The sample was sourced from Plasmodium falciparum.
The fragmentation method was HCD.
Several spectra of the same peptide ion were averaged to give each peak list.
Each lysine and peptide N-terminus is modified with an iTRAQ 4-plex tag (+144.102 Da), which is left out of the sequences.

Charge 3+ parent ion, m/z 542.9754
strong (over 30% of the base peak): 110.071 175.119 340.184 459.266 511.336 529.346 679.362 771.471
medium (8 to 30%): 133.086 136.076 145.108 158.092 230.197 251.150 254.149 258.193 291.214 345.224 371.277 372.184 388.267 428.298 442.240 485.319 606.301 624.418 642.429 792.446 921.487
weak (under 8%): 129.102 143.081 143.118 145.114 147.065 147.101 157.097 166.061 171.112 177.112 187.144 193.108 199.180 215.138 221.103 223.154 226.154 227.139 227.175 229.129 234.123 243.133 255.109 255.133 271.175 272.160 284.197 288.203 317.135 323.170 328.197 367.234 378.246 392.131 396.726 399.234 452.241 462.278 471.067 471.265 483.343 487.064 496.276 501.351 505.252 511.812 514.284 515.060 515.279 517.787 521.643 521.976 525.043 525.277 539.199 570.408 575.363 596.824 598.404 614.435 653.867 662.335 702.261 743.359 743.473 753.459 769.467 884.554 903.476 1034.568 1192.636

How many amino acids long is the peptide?
13 residues in total.

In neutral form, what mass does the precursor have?
1625.904 Da, found by subtracting 1.00728 from the m/z and multiplying the difference by 3.

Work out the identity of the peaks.
imm(H) at 110.071 | internal LG-CO at 143.118 | tag ion at 145.108 | y1-NH3 at 158.092 | internal LG at 171.112 | y1 at 175.119 | internal TL-CO at 187.144 | internal TL at 215.138 | internal LH-CO at 223.154 | a1 at 230.197 | internal LE at 243.133 | internal LH at 251.150 | internal LGT-H2O at 254.149 | b1 at 258.193 | y2-NH3 at 271.175 | internal LGT at 272.160 | y2 at 288.203 | y3-NH3 at 328.197 | y6-CH4SO 2+ at 340.184 | y3 at 345.224 | b2 at 371.277 | y6 2+ at 372.184 | b3 at 428.298 | y4-NH3 at 442.240 | y4 at 459.266 | a4 at 501.351 | b4-H2O at 511.336 | prec-CH4SO 3+ at 521.643 | prec-CH4SO 3+ M+1 at 521.976 | b4 at 529.346 | y5 at 606.301 | a5 at 614.435 | b5-H2O at 624.418 | b5 at 642.429 | y6-CH4SO at 679.362 | y6 at 743.359 | a6 at 743.473 | b6-H2O at 753.459 | b6 at 771.471 | y7-CH4SO at 792.446 | b7 at 884.554 | y8-CH4SO at 921.487 | y9-CH4SO at 1034.568 | y11-CH4SO at 1192.636

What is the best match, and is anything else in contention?
ILGTLELHM(ox)NGLR
Probability correct: 0.99

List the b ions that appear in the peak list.
b1, b2, b3, b4, b5, b6 and b7.

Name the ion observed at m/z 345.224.
You are looking at y3 at m/z 345.224, which corresponds to the last 3 residues (GLR), charge 1+.